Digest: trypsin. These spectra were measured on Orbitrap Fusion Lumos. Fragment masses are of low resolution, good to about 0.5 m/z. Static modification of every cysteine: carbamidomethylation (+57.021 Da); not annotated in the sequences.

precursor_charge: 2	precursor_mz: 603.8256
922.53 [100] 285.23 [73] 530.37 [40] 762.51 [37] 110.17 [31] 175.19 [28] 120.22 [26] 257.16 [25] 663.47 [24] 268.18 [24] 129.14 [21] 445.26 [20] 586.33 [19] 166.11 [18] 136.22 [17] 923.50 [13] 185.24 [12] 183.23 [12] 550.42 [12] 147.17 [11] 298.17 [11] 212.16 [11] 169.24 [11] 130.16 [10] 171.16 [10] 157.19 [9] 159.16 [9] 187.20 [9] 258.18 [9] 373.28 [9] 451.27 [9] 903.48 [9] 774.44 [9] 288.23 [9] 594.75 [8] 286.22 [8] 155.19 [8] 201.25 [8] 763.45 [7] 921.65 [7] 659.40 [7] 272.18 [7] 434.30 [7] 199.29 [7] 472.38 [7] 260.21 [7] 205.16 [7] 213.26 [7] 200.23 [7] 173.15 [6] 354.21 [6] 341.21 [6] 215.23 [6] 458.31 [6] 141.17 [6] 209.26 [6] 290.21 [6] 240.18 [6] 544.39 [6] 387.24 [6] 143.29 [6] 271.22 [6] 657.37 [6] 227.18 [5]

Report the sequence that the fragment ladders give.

With a charge of 2+, the precursor at m/z 603.8256 amounts to 1205.637 Da as a neutral molecule.

y ions read from the C-terminal end; the starting point is water plus a proton (19.018):
y1 175.19: +156.17 = R
y2 288.23: +113.04 = L/I
y3 451.27: +163.04 = Y
y4 550.42: +99.15 = V
y5 663.47: +113.05 = L/I
y6 762.51: +99.04 = V
y7 922.53: +160.02 = C(+57.02)
Between the last y ion and the whole peptide (MH+): 284.11 = a gap that may be F + H, or H + M(+15.99), or K/Q + R (this step gives no order)

The b series is read from the N-terminus and starts from a proton (1.007):
b2 285.23: +284.22 = a gap that may be F + H, or H + M(+15.99), or K/Q + R (this step gives no order)
b3 445.26: +160.03 = C(+57.02)
b4 544.39: +99.13 = V
b5 657.37: +112.98 = L/I

These singly charged ions give only part of the sequence: (284.22 Da)CVLVYLR. Leu and Ile weigh the same, so both are written L.

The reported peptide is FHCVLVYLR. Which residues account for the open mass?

284.22 = FH (calculated 284.127)
The whole peptide comes to 1205.638 Da, against 1205.637 measured.

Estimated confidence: very strong, 99%
Labelled peaks: 110.17 [H immonium] | 136.22 [Y immonium] | 157.19 [y1-H2O] | 175.19 [y1] | 257.16 [a2] | 268.18 [b2-NH3] | 271.22 [y2-NH3] | 285.23 [b2] | 288.23 [y2] | 434.30 [y3-NH3] | 445.26 [b3] | 451.27 [y3] | 530.37 [y8^2] | 544.39 [b4] | 550.42 [y4] | 594.75 [precursor-H2O^2] | 657.37 [b5] | 663.47 [y5] | 762.51 [y6] | 763.45 [y6 isotope] | 922.53 [y7] | 923.50 [y7 isotope]